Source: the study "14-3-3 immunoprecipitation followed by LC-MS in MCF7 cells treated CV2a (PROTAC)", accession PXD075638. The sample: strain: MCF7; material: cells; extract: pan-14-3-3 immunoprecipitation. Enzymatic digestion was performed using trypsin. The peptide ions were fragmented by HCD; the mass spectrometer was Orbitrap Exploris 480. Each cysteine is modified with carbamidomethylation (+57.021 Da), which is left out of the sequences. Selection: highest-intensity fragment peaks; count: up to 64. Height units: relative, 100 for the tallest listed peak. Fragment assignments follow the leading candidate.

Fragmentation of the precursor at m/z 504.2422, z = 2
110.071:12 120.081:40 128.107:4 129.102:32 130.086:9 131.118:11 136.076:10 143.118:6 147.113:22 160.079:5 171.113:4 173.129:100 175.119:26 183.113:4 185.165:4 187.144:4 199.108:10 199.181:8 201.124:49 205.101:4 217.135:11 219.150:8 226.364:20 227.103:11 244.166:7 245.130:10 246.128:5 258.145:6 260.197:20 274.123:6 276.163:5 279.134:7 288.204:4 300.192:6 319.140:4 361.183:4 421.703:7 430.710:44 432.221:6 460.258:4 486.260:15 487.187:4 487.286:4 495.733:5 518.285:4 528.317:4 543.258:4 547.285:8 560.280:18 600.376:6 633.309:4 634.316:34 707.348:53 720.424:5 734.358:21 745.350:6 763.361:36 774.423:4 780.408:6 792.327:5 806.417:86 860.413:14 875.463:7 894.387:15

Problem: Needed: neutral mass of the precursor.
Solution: Neutral mass = 2 × (m/z − 1.00728) = 1006.470 Da.

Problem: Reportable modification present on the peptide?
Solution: Modifications to report: none.

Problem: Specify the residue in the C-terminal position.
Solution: Arginine, symbol R.

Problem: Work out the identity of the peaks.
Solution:
y1 +R 175.119
y3 +AD 361.183
y5 +SV 547.285
y6 +S 634.316
y7 +E 763.361
y8 +P 860.413
y8(2+) 430.710
b2 +FP 245.130
y7-H2O 745.350
y8-H2O(2+) 421.703
a2 217.135
precursor-NH3(2+) 495.733
int. SVA 258.145
Imm-F 120.081

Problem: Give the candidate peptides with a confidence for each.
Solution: FPESSVADR (confidence 99%)

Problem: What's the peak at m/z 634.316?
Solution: mz=634.316; ion=y6; description=the last 6 residues (SSVADR), charge 1+